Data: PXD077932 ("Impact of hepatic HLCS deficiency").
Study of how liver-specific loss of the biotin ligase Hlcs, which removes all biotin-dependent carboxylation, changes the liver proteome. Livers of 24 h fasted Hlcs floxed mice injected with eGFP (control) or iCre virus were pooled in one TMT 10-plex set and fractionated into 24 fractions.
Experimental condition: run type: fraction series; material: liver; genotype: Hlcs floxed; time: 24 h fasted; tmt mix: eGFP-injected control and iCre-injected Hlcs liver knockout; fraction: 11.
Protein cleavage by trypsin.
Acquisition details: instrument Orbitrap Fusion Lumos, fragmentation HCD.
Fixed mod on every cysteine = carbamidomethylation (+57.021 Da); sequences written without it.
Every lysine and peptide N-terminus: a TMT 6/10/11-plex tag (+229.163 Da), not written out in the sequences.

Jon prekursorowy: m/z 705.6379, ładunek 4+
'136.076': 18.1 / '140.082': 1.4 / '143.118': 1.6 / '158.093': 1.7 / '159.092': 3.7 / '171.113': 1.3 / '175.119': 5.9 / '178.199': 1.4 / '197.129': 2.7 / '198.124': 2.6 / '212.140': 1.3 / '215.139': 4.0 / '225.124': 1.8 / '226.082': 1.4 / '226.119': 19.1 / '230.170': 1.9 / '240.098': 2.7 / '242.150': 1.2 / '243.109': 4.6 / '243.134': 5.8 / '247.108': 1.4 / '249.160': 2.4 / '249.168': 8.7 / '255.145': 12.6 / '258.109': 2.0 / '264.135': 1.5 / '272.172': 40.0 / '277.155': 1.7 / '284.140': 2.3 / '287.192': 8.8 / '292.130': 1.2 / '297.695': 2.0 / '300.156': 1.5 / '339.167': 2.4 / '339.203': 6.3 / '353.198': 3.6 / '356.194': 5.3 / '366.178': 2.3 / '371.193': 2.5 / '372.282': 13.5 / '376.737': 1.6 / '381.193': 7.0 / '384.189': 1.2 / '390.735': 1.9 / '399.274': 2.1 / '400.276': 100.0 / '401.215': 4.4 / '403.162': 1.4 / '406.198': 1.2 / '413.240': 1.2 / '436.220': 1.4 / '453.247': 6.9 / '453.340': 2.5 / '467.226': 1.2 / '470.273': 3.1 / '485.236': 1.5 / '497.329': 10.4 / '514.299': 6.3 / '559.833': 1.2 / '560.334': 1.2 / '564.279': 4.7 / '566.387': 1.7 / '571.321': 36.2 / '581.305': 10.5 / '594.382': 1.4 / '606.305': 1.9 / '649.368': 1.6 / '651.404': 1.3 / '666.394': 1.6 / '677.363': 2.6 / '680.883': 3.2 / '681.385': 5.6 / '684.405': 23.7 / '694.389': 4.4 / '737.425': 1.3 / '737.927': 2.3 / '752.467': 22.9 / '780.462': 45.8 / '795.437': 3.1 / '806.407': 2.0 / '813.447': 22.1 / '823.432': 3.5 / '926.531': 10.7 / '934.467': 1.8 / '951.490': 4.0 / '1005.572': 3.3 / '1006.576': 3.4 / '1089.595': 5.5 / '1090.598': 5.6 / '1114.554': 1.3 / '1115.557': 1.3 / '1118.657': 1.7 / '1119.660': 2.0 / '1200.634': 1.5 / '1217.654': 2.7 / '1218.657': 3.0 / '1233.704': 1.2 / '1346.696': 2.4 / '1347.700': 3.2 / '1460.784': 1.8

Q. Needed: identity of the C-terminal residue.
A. R = arginine.

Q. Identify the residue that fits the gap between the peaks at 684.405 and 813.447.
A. The gap amounts to 129.042; the matching residue is glutamate (E) at residue mass 129.043.

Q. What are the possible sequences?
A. GLPPWPQLNQLEQYLEIGLEPR (firm)

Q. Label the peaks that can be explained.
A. 136.076 (imm. Y) | 143.118 (int IG-CO) | 158.093 (y1-NH3) | 159.092 (imm. W) | 171.113 (int IG) | 175.119 (y1) | 198.124 (int PQ-CO) | 215.139 (int LE-CO) | 225.124 (int LE-H2O) | 226.119 (int PQ) | 230.170 (tag ion) | 240.098 (int EQ-H2O) | 242.150 (int QL) | 243.109 (int NQ) | 243.134 (int LE) | 255.145 (y2-NH3) | 258.109 (int EQ) | 264.135 (int QY-CO) | 272.172 (y2) | 277.155 (y5-H2O++) | 284.140 (int PW) | 287.192 (b1) | 292.130 (int QY) | 300.156 (int EIG) | 339.203 (int PQL) | 356.194 (int QLN) | 371.193 (int QLE) | 372.282 (a2) | 381.193 (int PPW) | 384.189 (y3-NH3) | 400.276 (b2) | 401.215 (y3) | 406.198 (int YLE) | 413.240 (int LEIG) | 453.247 (int PQLN) | 485.236 (int NQLE) | 497.329 (b3) | 514.299 (y4) | 566.387 (a4) | 571.321 (y5) | 581.305 (int PQLNQ) | 594.382 (b4) | 606.305 (int PPWPQ) | 666.394 (y6-H2O) | 684.405 (y6) | 694.389 (int PQLNQL) | 752.467 (a5) | 780.462 (b5) | 795.437 (y7-H2O) | 813.447 (y7) | 926.531 (y8) | 1005.572 (b7) | 1006.576 (b7 iso1) | 1089.595 (y9) | 1090.598 (y9 iso1) | 1118.657 (b8) | 1119.660 (b8 iso1) | 1200.634 (y10-NH3) | 1217.654 (y10) | 1218.657 (y10 iso1) | 1346.696 (y11) | 1347.700 (y11 iso1)

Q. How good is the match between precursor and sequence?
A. Since the calculated m/z is 705.6378, the error works out to +0.2 ppm.

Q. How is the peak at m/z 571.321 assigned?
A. At m/z 571.321: y5, corresponding to the last 5 residues (GLEPR), charge 1+.

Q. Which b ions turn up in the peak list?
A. b1, b2, b3, b4, b5, b7 and b8.